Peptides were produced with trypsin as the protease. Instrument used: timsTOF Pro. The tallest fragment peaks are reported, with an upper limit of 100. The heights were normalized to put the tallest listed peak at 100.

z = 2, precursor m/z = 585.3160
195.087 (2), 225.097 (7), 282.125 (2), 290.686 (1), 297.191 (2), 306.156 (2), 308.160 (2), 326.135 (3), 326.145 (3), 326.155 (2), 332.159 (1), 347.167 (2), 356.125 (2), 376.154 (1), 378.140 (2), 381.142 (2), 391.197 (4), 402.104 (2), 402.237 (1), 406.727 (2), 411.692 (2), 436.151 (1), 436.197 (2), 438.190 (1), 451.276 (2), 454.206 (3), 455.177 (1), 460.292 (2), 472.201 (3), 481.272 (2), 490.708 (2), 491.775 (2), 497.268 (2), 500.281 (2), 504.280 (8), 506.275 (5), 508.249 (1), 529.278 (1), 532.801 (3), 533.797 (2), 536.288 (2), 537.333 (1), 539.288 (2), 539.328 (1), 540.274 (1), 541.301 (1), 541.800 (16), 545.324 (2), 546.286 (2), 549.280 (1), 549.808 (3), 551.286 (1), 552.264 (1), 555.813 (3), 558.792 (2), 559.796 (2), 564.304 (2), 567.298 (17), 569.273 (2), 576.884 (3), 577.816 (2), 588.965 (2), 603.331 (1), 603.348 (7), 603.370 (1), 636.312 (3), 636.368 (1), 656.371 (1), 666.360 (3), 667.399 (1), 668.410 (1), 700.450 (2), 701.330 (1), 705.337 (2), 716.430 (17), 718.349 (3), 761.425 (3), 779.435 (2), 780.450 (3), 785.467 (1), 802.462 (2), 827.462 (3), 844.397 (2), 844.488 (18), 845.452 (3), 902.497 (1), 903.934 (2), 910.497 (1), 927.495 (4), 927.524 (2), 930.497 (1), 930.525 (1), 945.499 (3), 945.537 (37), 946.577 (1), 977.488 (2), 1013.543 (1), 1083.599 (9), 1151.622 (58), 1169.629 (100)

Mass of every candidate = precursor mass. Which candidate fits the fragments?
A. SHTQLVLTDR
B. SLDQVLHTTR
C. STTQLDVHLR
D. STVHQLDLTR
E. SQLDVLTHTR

Result: A, SHTQLVLTDR. Totals of matched b and y ions: 13 for A, 2 for B, 1 for C, 4 for D and 2 for E.

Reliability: 99%
Matched peaks: 1169.629 is p+ | 945.537 is y8+ | 844.488 is y7+ | 716.430 is y6+ | 567.298 is b5+ | 541.800 is y9++ | 504.280 is y4+ | 603.348 is y5+ | 225.097 is b2+ | 391.197 is y3+ | 326.145 is b3+ | 666.360 is b6+ | 761.425 is b7-H2O+ | 532.801 is y9-H2O++ | 827.462 is y7-NH3+ | 454.206 is b4+ | 927.524 is y8-H2O+ | 436.197 is b4-H2O+ | 977.488 is b9-H2O+ | 779.435 is b7+ | 549.280 is b5-H2O+